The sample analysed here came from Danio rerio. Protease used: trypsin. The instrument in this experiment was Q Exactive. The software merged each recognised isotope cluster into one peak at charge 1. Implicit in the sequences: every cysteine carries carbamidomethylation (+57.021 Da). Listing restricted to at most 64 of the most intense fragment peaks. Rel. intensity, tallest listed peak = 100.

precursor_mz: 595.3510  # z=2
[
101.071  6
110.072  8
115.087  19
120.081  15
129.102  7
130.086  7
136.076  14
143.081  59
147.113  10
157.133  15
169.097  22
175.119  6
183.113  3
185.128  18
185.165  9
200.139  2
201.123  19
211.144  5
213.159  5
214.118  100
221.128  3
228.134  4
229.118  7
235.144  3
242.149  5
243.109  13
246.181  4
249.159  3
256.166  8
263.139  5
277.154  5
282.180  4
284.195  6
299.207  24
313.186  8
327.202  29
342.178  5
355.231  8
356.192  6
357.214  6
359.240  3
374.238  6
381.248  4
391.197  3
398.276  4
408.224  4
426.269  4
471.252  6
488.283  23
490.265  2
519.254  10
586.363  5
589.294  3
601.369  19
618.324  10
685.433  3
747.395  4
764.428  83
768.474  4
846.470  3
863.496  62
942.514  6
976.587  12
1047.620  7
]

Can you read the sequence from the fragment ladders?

Precursor (2+) at m/z 595.3510: neutral mass 1188.687 Da.

y series | from C-terminus | start H2O + H+ (19.018):
y1 147.113: +128.095 = K
y2 246.181: +99.068 = V
y3 374.238: +128.057 = Q
y4 488.283: +114.045 = N
y5 601.369: +113.086 = L/I
y6 764.428: +163.059 = Y
y7 863.496: +99.068 = V
y8 976.587: +113.091 = L/I
y9 1047.620: +71.033 = A
Intact peptide (MH+) less the final y ion: 142.07 = possibly A + A

Take a proton (1.007) as the start and read the b series from the N-terminus:
b2 143.081: +142.074 = possibly A + A
b3 214.118: +71.037 = A
b4 327.202: +113.084 = L/I
b5 426.269: +99.067 = V

So far the sequence reads [gap 142.074]ALVYLNQVK, with masses in place of the unread parts. L stands for leucine or isoleucine, which have the same mass.

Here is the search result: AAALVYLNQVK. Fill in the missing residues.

142.074 = AA (calculated 142.074)
The peptide's calculated mass is 1188.687 Da.

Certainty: 99%
Assigned peaks:
101.07  imm(Q)
115.09  a2
129.10  y1-H2O
130.09  y1-NH3
136.08  imm(Y)
143.08  b2
147.11  y1
157.13  internal-AL-CO
185.13  internal-AL
185.17  internal-LV-CO
200.14  internal-LN-CO
213.16  internal-LV
214.12  b3
228.13  internal-LN
235.14  internal-VY-CO
243.11  internal-NQ
246.18  y2
249.16  internal-YL-CO
256.17  internal-AAL
263.14  internal-VY
277.15  internal-YL
284.20  internal-ALV
299.21  a4
327.20  b4
342.18  internal-NQV
355.23  internal-AALV
356.19  internal-LNQ
357.21  y3-NH3
374.24  y3
391.20  internal-YLN
398.28  a5
426.27  b5
471.25  y4-NH3
488.28  y4
490.27  internal-VYLN
519.25  internal-YLNQ
601.37  y5
747.40  y6-NH3
764.43  y6
846.47  y7-NH3
863.50  y7
976.59  y8
1047.62  y9